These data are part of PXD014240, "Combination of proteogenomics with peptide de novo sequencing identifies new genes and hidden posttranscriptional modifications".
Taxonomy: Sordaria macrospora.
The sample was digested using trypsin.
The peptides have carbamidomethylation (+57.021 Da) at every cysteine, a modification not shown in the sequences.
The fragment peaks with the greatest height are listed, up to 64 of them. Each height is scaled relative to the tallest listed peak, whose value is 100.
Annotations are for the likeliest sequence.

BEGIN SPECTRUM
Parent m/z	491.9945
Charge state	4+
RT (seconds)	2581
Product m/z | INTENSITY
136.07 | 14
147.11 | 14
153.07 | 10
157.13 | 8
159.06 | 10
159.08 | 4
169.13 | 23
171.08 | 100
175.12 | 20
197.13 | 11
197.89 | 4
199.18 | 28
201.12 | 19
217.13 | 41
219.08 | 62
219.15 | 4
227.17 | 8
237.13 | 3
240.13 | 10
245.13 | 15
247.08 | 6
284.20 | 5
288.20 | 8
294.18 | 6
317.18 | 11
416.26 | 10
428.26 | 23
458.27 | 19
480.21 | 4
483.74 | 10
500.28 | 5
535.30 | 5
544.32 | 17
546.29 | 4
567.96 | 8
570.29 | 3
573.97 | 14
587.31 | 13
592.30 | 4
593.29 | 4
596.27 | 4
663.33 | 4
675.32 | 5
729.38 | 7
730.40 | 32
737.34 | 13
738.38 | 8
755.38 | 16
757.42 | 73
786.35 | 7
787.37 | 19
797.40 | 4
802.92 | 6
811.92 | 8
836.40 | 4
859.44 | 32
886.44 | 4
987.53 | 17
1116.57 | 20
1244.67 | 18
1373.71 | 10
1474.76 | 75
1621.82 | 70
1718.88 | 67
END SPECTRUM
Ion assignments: 175.12: y1+ | 288.20: y2+ | 416.26: y3+ | 544.32: y4+ | 730.40: y5+ | 859.44: y6+ | 987.53: y7+ | 1116.57: y8+ | 1244.67: y9+ | 1373.71: y10+ | 1474.76: y11+ | 1621.82: y12+ | 1718.88: y13+ | 247.08: b2+ | 729.38: y11-NH3++ | 802.92: y12-NH3++ | 219.08: a2+ | 217.13: PF-CO internal | 245.13: PF internal
Proposed sequence: DMPFTEKEKEWQQIR, probability 99%
PTMs: none | Elemental formula: C87H133N23O27S | Error: +1.4 ppm | Intensity explained: 48% | Bond coverage: 13 of 14
Further peaks fit a co-eluting peptide: LIGLSPVER, charge 2, m/z 492.30; its peaks: 227.17: b2+ | 284.20: b3+ | 500.28: y4+ | 587.31: y5+ | 757.42: y7+